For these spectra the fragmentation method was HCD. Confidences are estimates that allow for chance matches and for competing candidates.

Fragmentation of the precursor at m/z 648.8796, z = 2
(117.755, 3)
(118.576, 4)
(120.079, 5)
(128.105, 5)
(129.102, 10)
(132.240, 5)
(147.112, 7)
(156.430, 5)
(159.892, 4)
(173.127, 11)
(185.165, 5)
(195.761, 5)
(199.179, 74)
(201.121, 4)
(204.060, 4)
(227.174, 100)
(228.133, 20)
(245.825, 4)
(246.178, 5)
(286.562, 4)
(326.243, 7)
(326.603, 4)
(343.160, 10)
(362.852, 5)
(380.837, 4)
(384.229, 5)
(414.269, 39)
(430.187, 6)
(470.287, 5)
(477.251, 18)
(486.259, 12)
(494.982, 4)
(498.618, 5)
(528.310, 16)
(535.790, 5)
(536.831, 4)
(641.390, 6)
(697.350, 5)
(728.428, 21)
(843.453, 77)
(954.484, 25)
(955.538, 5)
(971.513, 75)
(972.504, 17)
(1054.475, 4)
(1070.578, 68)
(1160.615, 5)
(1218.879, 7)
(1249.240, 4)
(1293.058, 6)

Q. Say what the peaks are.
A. 147.112 = y1, 246.178 = y2, 414.269 = y4, 528.310 = y5, 641.390 = y6, 728.428 = y7, 843.453 = y8, 971.513 = y9, 486.259 = y9++, 1070.578 = y10, 535.790 = y10++, 227.174 = b2, 326.243 = b3, 129.102 = y1-H2O, 954.484 = y9-NH3, 477.251 = y9-H2O++, 199.179 = a2, 173.127 = internal SL-CO, 201.121 = internal SL, 228.133 = internal VQ, 343.160 = internal VQD

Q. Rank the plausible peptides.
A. LLVQDSLNPAVK (99%)

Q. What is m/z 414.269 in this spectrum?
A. m/z 414.269 is labelled y4, which refers to the last 4 residues (PAVK), charge 1+.

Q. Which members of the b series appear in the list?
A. b2 and b3.

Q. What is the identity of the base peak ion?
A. At m/z 227.174: b2, corresponding to the first 2 residues (LL), charge 1+.